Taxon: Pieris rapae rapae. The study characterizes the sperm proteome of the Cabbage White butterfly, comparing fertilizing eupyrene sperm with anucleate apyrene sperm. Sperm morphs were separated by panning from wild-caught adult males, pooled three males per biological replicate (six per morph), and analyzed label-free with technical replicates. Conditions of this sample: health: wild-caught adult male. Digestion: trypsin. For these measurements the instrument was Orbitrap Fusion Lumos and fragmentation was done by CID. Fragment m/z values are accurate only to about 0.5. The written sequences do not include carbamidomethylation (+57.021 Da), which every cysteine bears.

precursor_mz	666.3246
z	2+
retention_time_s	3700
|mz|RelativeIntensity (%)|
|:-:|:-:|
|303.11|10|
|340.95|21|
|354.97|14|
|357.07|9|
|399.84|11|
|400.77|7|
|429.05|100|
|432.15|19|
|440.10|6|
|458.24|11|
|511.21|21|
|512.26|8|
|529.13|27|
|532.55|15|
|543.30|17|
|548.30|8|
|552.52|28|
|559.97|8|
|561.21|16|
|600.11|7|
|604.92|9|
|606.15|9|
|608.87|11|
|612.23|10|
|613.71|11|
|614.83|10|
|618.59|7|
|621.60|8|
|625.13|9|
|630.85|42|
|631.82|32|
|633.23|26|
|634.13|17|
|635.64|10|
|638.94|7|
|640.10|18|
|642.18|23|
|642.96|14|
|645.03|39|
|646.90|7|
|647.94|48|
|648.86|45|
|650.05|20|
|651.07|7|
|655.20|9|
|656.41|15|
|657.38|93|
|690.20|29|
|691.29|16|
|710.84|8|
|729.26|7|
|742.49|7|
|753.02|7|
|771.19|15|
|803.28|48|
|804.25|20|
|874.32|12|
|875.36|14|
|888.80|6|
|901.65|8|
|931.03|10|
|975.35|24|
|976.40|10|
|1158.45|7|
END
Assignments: y2 (303.11), y3 (432.15), y4 (561.21), y5 (690.20), y6 (803.28), y7 (874.32), y8 (975.35), y10++ (608.87), b3 (357.07), b4 (458.24), b5 (529.13), b6 (642.18), b7 (771.19), b4-H2O (440.10), b5-H2O (511.21), b6-NH3 (625.13), parent-H2O++ (657.38), y5 isotope (691.29), y6 isotope (804.25), y8 isotope (976.40)
Proposed peptide: DLQTALEEEQR
Confidence: high
Not ruled out: n/a
PTMs: none
Mass error: -1.4 ppm
Matched intensity: 37%
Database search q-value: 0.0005
Neutral mass: 1330.635 Da
Order taken from the database: L2-Q3, Q10-R11